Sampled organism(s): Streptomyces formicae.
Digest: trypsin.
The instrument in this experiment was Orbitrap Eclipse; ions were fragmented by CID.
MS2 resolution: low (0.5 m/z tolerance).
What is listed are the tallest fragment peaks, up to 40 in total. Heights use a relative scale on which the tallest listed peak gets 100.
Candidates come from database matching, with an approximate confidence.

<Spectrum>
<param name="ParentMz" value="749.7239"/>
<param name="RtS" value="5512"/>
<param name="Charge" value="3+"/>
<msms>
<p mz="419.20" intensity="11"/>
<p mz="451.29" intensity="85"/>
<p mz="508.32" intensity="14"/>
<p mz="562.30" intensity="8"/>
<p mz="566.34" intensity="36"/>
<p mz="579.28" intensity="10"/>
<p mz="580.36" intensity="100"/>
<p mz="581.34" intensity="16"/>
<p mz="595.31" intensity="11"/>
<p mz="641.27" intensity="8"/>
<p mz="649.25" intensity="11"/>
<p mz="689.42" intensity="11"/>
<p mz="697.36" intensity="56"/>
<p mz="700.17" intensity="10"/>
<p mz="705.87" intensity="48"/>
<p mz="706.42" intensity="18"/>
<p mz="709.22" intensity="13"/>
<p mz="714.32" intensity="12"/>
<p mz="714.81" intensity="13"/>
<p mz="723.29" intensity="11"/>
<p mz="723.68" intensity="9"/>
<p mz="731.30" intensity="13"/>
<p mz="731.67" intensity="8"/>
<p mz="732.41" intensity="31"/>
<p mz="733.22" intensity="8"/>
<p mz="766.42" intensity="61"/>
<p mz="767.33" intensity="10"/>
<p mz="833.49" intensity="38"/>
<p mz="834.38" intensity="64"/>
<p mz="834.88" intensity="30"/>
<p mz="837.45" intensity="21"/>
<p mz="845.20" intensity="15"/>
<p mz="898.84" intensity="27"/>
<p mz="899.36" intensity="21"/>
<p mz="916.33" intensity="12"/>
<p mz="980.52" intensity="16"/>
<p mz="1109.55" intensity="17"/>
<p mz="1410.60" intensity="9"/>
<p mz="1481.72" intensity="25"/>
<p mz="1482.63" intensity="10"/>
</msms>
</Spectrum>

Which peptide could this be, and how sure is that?
[+304.2071]-NFPGIFEDGEAWEK[+304.2071] (confident)

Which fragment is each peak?
y1	451.29
y2	580.36
y3	766.42
y4	837.45
b1	419.20
b2	566.34
b5	833.49
b6	980.52
b7	1109.55
b9^2+	641.27
b10	1410.60
b10^2+	705.87
b11	1481.72
b12^2+	834.38
b13^2+	898.84
y2-H2O	562.30
b11-H2O^2+	732.41
y2 M+1	581.34
y3 M+1	767.33
b11 M+1	1482.63

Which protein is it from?
Putative acyl-[acyl-carrier-protein] desaturase DesA1 (KY5_7076c, A0A291QKU2), residues 55 to 68.